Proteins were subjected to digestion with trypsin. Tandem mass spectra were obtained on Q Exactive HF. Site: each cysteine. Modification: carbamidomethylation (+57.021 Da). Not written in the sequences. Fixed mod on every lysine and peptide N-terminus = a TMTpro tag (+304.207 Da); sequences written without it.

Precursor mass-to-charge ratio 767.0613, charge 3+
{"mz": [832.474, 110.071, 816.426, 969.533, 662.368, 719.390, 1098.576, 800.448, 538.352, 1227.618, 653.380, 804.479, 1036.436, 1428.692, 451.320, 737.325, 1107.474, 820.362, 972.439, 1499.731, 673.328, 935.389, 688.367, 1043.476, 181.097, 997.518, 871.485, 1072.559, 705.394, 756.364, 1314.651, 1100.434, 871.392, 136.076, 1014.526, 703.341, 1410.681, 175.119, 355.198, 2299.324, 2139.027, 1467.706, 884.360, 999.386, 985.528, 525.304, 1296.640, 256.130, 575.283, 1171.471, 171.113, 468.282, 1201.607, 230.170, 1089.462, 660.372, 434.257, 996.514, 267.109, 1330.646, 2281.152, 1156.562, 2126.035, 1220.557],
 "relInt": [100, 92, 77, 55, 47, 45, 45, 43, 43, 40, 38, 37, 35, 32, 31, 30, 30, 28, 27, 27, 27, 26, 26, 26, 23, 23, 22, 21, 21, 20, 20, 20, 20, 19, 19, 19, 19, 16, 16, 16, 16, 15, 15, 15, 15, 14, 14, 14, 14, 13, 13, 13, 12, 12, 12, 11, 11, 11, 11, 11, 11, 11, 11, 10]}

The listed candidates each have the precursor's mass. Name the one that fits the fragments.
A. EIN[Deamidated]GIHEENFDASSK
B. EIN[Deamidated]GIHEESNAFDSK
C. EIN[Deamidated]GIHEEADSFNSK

Option B, EIN[Deamidated]GIHEESNAFDSK. b and y ions that find a matching peak: 13 for A, 20 for B and 13 for C.

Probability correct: 0.98
Fragment ions: [(110.071, "H immonium"), (171.113, "internal GI"), (267.109, "internal HE"), (434.257, "b(1)"), (451.320, "y(1)"), (538.352, "y(2)"), (653.380, "y(3)"), (662.368, "b(3)"), (719.390, "b(4)"), (800.448, "y(4)"), (804.479, "a(5)"), (832.474, "b(5)"), (871.485, "y(5)"), (969.533, "b(6)"), (985.528, "y(6)"), (1072.559, "y(7)"), (1098.576, "b(7)"), (1201.607, "y(8)"), (1227.618, "b(8)"), (1296.640, "b(9)-H2O"), (1314.651, "b(9)"), (1330.646, "y(9)"), (1410.681, "b(10)-H2O"), (1428.692, "b(10)"), (1467.706, "y(10)"), (1499.731, "b(11)")]